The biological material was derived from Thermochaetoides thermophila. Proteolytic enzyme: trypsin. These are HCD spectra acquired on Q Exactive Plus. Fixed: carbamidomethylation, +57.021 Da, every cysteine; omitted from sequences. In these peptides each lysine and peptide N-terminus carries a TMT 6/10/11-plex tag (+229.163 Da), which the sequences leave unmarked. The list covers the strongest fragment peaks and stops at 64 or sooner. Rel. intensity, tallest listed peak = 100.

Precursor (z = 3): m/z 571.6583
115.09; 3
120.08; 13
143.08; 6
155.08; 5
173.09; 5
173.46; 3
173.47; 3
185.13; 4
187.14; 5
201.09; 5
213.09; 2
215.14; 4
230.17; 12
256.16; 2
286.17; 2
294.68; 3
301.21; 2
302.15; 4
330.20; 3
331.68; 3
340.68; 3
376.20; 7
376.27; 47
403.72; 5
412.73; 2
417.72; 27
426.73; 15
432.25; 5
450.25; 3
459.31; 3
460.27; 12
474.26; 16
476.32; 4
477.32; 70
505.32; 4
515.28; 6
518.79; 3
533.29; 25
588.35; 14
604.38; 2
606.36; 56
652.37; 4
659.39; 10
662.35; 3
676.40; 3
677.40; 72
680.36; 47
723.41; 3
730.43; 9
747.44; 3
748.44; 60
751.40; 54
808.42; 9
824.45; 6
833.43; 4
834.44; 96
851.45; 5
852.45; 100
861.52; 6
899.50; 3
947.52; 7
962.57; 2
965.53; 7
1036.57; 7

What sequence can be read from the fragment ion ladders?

The precursor has m/z 571.6583 and charge 3+, which gives a neutral mass of 1711.953 Da.

y ladder from the C-terminus, baseline water + proton = 19.018:
y1 376.27: +357.25 = K(+229.16)
y2 477.32: +101.05 = T
y3 606.36: +129.04 = E
y4 677.40: +71.04 = A
y5 748.44: +71.04 = A
y6 861.52: +113.08 = L/I
y7 962.57: +101.05 = T
Last y ion to whole peptide (MH+): 750.39 = an unresolved gap

b ions: N-terminus first, starting mass one proton (1.007):
b1 301.21: +300.20 = A with the terminal +229.16
b2 432.25: +131.04 = M
b3 533.29: +101.04 = T
b4 680.36: +147.07 = F
b5 751.40: +71.04 = A
b6 852.45: +101.05 = T
b7 965.53: +113.08 = L/I
b8 1036.57: +71.04 = A

Calculated mass 1711.958 Da; matched peptide AMTFATIAAETK. Note that the steps do not separate L from I.

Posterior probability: 0.99
What each peak is: [(115.09, "internal AA-CO"), (120.08, "imm(F)"), (143.08, "internal AA"), (155.08, "internal AT-H2O"), (173.09, "internal AT"), (185.13, "internal IA"), (187.14, "internal TI-CO"), (201.09, "internal AE"), (215.14, "internal TI"), (230.17, "tag ion"), (256.16, "internal IAA"), (286.17, "internal ATI"), (294.68, "y3-H2O++"), (301.21, "b1+"), (330.20, "y4-H2O++"), (376.27, "y1+"), (432.25, "b2+"), (459.31, "y2-H2O+"), (477.32, "y2+"), (515.28, "b3-H2O+"), (533.29, "b3+"), (588.35, "y3-H2O+"), (606.36, "y3+"), (652.37, "a4+"), (659.39, "y4-H2O+"), (662.35, "b4-H2O+"), (677.40, "y4+"), (680.36, "b4+"), (723.41, "a5+"), (730.43, "y5-H2O+"), (748.44, "y5+"), (751.40, "b5+"), (824.45, "a6+"), (834.44, "b6-H2O+"), (852.45, "b6+"), (861.52, "y6+"), (947.52, "b7-H2O+"), (962.57, "y7+"), (965.53, "b7+"), (1036.57, "b8+")]